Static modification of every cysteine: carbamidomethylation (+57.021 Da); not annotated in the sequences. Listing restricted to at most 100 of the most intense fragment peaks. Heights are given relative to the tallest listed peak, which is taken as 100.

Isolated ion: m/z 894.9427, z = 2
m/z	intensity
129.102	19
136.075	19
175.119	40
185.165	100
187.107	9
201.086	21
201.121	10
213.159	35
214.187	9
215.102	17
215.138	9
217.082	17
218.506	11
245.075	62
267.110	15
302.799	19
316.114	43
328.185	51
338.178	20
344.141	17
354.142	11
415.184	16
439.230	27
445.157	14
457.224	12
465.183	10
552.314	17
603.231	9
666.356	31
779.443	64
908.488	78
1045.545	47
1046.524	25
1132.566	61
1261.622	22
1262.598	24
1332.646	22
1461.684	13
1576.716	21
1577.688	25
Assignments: 175.119 (y1 +R) | 338.178 (y2 +Y) | 439.230 (y3 +T) | 552.314 (y4 +L) | 666.356 (y5 +N) | 779.443 (y6 +L) | 908.488 (y7 +E) | 1045.545 (y8 +H) | 1132.566 (y9 +S) | 1261.622 (y10 +E) | 1332.646 (y11 +A) | 1461.684 (y12 +E) | 1576.716 (y13 +D) | 213.159 (b2 +IV) | 328.185 (b3 +D) | 457.224 (b4 +E) | 185.165 (a2) | 187.107 (int(VD-CO)) | 201.086 (int(EA)) | 215.102 (int(VD)) | 215.138 (int(LT)) | 217.082 (int(ES)) | 245.075 (int(DE)) | 267.110 (int(HE)) | 316.114 (int(DEA)) | 354.142 (int(ESH)) | 415.184 (int(VDEA)) | 445.157 (int(DEAE)) | 136.075 (immonium Y)
Best match: IVDEAESHELNLTYR
How sure: firm, 99%
Elemental formula: C77H121N21O28
Precursor error: +1.0 ppm
Explained intensity: 84%
Species: Proteus mirabilis
Observed mass: 1787.871 Da

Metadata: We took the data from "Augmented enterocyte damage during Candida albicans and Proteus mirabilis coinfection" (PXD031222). The study covers Candida albicans and Proteus mirabilis HI4320. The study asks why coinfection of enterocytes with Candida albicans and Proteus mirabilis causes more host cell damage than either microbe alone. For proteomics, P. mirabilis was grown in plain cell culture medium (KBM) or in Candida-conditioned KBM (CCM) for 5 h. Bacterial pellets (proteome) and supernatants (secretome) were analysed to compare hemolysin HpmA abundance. Protease: trypsin. MS used: Q Exactive HF.